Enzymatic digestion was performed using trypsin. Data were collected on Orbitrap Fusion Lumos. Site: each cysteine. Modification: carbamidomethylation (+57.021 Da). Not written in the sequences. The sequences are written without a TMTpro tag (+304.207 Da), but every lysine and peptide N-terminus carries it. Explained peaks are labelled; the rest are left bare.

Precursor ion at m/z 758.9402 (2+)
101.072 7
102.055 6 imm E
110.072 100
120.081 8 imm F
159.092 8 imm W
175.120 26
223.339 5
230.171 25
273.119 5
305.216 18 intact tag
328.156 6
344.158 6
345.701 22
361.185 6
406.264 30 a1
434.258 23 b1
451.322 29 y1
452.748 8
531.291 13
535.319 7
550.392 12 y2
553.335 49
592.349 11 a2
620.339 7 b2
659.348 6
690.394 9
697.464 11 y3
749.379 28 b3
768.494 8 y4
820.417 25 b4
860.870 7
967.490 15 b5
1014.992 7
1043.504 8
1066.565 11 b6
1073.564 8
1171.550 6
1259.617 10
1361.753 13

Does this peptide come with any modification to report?
No, nothing to report.

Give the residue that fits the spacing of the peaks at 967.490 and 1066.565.
The difference is 99.075, which corresponds to valine (V), residue mass 99.068.

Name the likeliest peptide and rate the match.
{"EWEAFVK": 0.99}
Further peaks fit a co-eluting peptide: TFHVDTPEEREEWTEAIQAVADR (4+, m/z 759.13): y1 175.12, y3 361.19, y5 531.29, b2 553.34, y6 659.35, b3 690.39, y10 1073.56